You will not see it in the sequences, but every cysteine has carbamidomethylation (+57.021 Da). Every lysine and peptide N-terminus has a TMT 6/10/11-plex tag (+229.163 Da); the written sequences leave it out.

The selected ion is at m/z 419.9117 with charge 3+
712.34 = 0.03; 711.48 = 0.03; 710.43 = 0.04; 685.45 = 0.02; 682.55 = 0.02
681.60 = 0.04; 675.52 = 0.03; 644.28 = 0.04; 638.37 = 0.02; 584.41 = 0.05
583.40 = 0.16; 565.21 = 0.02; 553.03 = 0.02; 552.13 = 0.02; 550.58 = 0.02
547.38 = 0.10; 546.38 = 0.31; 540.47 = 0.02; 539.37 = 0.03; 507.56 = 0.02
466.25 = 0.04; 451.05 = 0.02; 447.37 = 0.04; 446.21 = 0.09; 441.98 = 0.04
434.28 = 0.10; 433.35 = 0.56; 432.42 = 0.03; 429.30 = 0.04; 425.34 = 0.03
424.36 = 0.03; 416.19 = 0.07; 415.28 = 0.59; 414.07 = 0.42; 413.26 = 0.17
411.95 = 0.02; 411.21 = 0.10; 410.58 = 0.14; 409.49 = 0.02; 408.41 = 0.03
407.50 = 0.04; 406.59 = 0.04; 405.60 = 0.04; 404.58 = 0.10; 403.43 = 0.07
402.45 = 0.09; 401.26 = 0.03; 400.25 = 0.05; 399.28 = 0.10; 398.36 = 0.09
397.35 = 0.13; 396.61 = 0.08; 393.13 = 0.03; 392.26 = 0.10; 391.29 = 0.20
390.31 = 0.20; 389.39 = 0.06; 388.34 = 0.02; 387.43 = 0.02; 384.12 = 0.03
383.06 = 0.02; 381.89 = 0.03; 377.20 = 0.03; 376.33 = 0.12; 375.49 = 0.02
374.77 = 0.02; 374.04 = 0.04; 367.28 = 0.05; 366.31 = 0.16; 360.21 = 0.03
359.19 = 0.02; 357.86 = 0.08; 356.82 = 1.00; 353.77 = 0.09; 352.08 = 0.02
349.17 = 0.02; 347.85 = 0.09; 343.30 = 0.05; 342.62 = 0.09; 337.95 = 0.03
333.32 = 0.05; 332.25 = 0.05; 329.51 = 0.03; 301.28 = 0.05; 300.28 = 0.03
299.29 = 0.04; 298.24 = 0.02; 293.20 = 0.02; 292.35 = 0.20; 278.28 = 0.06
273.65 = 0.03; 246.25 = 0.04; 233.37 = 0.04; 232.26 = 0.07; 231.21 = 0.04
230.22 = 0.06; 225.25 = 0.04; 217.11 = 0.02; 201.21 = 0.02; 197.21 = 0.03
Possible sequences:
- TDHELGK [high]
PTMs: only the fixed ones; Calculated mass: 1256.7130 Da; Explained intensity: 51%; From protein: Rac GTPase-activating protein 1 (RACGAP1, Q9H0H5); Stretches of unproven order: T1-D2
Peak annotations: 292.35 -> b3^2; 347.85 -> b4-18^2; 356.82 -> b4^2; 376.33 -> y1; 377.20 -> y1 iso1; 413.26 -> b5^2; 414.07 -> precursor-18^3; 415.28 -> y2-18; 416.19 -> y2-18 iso1; 433.35 -> y2; 434.28 -> y2 iso1; 446.21 -> b2; 546.38 -> y3; 547.38 -> y3 iso1; 583.40 -> b3; 584.41 -> b3 iso1; 675.52 -> y4; 712.34 -> b4

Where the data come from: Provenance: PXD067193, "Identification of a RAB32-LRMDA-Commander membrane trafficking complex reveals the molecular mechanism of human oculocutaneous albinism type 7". The specimen is from Homo sapiens. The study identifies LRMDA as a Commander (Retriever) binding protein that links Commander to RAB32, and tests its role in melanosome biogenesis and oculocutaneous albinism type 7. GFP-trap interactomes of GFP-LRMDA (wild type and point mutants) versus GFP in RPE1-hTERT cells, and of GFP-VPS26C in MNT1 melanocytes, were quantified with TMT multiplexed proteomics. Conditions of this sample: material: GFP-trap pulldown from cultured cells; treatment: GFP-trap pull-down; method: TMT 10plex, high-pH fractionated, SPS-MS3, Proteome Discoverer result file. Digested with trypsin. Fragmentation was done with CID. Fragment masses are of low resolution, good to about 0.5 m/z.